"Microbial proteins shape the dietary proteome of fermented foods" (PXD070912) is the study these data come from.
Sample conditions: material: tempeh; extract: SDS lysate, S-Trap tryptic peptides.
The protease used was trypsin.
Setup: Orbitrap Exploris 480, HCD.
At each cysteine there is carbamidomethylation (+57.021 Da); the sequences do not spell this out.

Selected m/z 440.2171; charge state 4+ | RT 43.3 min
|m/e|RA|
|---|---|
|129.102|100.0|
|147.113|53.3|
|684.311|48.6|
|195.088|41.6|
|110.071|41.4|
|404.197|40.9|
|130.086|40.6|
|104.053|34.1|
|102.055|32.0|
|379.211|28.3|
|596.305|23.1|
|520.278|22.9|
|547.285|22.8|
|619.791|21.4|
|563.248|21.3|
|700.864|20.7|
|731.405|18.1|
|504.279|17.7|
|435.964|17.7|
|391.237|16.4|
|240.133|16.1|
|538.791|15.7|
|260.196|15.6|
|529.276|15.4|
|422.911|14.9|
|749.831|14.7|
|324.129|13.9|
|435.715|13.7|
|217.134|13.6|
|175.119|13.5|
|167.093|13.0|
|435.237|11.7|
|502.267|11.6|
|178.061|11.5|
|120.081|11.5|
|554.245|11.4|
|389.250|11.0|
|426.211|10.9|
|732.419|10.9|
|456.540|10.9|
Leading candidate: GHEDKDARDTLEMIK - 99%
PTMs: none
Chemical formula: C72H120N22O27S
Monoisotopic mass: 1756.8414 Da
Cleavages seen: 9 of 14
Neutral mass: 1756.839 Da
Order taken from the database: G1-H2, D4-K5, A7-T10
Fragment matches:
147.113: y1
260.196: y2
391.237: y3
520.278: y4
538.791: y9 2+
596.305: y10 2+
195.088: b2
324.129: b3
563.248: b10 2+
619.791: b11 2+
684.311: b12 2+
456.540: b12 3+
749.831: b13 2+
129.102: y1-H2O
130.086: y1-NH3
502.267: y4-H2O
554.245: b10-H2O 2+
167.093: a2
435.715: prec-H2O 4+
435.964: prec-NH3 4+
102.055: immonium E
104.053: immonium M
110.071: immonium H